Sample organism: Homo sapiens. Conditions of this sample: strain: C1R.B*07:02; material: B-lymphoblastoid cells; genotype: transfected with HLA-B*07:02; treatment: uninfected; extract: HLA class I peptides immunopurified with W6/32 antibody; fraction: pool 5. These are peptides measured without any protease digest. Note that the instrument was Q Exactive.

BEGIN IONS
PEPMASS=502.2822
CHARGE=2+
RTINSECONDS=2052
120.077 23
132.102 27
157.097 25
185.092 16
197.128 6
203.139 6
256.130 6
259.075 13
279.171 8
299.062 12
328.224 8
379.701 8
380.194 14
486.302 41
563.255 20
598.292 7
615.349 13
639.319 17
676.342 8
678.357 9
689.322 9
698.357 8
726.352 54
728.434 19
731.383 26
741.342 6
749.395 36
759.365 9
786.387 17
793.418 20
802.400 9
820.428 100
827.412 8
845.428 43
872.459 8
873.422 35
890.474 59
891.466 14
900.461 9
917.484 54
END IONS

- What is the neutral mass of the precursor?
  Using (m/z − 1.00728) × 2, the mass is 1002.550 Da.

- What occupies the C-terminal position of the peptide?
  Leucine or isoleucine, symbol L/I.

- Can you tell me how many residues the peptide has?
  9 residues in total.

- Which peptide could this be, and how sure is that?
  LPAEQHPVL
Probability: 99%

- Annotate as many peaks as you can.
  132.102 (y1) | 328.224 (y3) | 676.342 (b6) | 793.418 (y7) | 872.459 (b8) | 890.474 (y8)
Looks chimeric with: SPAARDQFL (2+), giving 185.092 (b2) | 256.130 (b3) | 279.171 (y2) | 598.292 (b6) | 678.357 (y5) | 726.352 (b7) | 749.395 (y6) | 820.428 (y7) | 873.422 (b8) | 917.484 (y8)